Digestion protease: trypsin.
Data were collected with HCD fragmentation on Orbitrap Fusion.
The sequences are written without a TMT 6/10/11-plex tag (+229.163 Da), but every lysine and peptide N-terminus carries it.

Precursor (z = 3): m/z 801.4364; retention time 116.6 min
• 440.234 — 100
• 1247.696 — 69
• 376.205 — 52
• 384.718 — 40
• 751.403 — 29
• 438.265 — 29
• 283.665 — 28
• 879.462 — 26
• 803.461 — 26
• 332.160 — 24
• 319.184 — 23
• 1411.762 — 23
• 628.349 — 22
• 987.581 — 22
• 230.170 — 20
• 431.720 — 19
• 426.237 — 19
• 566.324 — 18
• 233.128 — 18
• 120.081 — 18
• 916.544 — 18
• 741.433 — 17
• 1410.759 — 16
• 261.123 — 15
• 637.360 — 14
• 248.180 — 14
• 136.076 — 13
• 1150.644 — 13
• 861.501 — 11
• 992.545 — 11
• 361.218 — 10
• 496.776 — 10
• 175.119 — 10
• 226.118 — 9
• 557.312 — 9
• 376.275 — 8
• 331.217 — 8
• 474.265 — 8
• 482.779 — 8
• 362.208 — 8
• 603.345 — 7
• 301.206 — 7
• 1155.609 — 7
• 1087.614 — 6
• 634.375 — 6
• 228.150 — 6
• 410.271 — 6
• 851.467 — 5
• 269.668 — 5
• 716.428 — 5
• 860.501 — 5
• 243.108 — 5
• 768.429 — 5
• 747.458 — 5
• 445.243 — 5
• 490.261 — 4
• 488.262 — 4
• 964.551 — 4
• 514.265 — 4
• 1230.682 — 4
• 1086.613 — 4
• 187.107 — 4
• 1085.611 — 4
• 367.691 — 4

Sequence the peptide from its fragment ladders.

The precursor appears at m/z 801.4364 with charge 3+; its neutral mass is 2401.287 Da.

y series | from C-terminus | start H2O + H+ (19.018):
y1 175.119: +156.101 = R
y? 361.218: +186.099 = possibly W, or S + V
y? 490.261: +129.043 = E
y? 603.345: +113.084 = L/I
y? 716.428: +113.083 = L/I
y? 803.461: +87.033 = S
y? 916.544: +113.083 = L/I
y? 987.581: +71.037 = A
y? 1150.644: +163.063 = Y
y? 1247.696: +97.052 = P
y? 1410.759: +163.063 = Y
What remains between the final y ion and the whole peptide (MH+)? 991.54 = residues left unassigned

b series, N-terminal residue first, counted from a proton (1.007):
b1 301.206: +300.199 = A with the terminal +229.16
b2 438.265: +137.059 = H
b3 566.324: +128.059 = Q
b4 637.360: +71.036 = A
b5 751.403: +114.043 = N
b6 879.462: +128.059 = Q
b7 992.545: +113.083 = L/I
b8 1155.609: +163.064 = Y

Partial sequence: AHQANQLYPYALSLLE(186.099 Da)R. Any L could be I.

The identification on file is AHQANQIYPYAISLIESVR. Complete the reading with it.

186.099: SV, 186.100 by calculation
Its calculated mass is 2401.296 Da, and the precursor gives 2401.287.

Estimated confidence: very high
Peak annotations: 136.076 = immonium Y, 175.119 = y1, 187.107 = SV internal, 230.170 = cleaved tag, 233.128 = YP-CO internal, 243.108 = NQ internal, 261.123 = YP internal, 283.665 = b3++, 301.206 = b1, 319.184 = b4++, 332.160 = PYA internal, 361.218 = y3, 367.691 = b5-NH3++, 376.205 = b5++, 410.271 = a2, 431.720 = b6-NH3++, 438.265 = b2, 440.234 = b6++, 445.243 = PYAI internal, 488.262 = b7-NH3++, 490.261 = y4, 496.776 = b7++, 566.324 = b3, 603.345 = y5, 637.360 = b4, 716.428 = y6, 751.403 = b5, 803.461 = y7, 851.467 = a6, 879.462 = b6, 916.544 = y8, 964.551 = a7, 987.581 = y9, 992.545 = b7, 1150.644 = y10, 1155.609 = b8, 1247.696 = y11, 1410.759 = y12, 1411.762 = y12 isotope